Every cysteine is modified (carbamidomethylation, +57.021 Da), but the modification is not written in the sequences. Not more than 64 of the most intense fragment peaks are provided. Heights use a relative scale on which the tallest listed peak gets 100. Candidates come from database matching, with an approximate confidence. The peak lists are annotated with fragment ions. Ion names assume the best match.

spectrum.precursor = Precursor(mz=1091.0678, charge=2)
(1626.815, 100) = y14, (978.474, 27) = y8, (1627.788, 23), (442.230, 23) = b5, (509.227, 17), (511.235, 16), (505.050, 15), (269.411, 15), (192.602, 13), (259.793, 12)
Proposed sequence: AVAAELPYVFAAPESFEELK, tentative, 60%

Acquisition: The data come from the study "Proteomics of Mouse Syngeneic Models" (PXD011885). Sample: Mus musculus. The sample: strain: F9; tumor type: teratocarcinoma; extract: membrane-enriched fraction. The proteins underwent trypsin digestion. MS2 spectra: HCD, acquired on Q Exactive.